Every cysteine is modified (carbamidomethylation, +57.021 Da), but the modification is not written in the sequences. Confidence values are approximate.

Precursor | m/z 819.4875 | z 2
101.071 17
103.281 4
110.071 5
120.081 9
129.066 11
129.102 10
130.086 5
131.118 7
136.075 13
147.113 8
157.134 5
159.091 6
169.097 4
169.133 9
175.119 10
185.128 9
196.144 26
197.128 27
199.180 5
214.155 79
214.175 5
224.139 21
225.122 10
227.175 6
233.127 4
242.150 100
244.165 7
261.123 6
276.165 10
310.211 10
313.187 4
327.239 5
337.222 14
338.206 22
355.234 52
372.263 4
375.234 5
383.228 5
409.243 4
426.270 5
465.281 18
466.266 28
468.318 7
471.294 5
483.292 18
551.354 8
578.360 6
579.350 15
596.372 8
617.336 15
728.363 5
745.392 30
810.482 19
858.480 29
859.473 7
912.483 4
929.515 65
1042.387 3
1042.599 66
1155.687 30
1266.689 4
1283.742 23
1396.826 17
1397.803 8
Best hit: QILQIIALQNQVTR
How sure: 99%
Could also be: -
Molecular formula: C72H128N22O21 | Calculated mass: 1636.9624 Da | Precursor mass error: -1.2 ppm | Bond coverage: 11 of 13 | Source protein: Leucine-rich repeat-containing protein DDB_G0290503 isoform X1 (LOC106569441, A0ABM3CUI0) | Protein's organism: Salmo salar | Precursor neutral mass: 1636.960 Da | Order taken from the database: Q1-I2, N10-Q11
Peak annotations: 242.15 is b2, 214.16 is a2, 1042.60 is y9, 929.52 is y8, 355.23 is b3, 745.39 is y6, 1155.69 is y10, 858.48 is y7, 466.27 is b4-NH3, 1283.74 is y11, 338.21 is b3-NH3, 224.14 is b2-H2O, 810.48 is precursor-H2O²⁺, 483.29 is b4, 465.28 is b4-H2O, 1396.83 is y12, 101.07 is a1, 579.35 is b5-NH3, 617.34 is y5, 337.22 is b3-H2O, 175.12 is y1, 276.17 is y2, 225.12 is b2-NH3, 185.13 is internal IA, 596.37 is b5, 468.32 is internal ILQI, 227.18 is internal IL, 578.36 is b5-H2O, 157.13 is internal IA-CO, 426.27 is internal QIIA, 327.24 is a3, 728.36 is y6-NH3, 375.23 is y3, 199.18 is internal IL-CO, 313.19 is internal ALQ, 912.48 is y8-NH3

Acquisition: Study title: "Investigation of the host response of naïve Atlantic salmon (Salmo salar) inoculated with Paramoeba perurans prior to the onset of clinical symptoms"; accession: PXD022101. The sample under study is from Salmo salar. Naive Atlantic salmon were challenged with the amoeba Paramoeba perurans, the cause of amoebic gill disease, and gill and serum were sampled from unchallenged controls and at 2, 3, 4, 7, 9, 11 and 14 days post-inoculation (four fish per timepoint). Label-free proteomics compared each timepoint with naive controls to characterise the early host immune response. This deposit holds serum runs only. Sample conditions: material: blood serum. Proteins were proteolysed with trypsin. Recorded with HCD fragmentation (instrument: Q Exactive).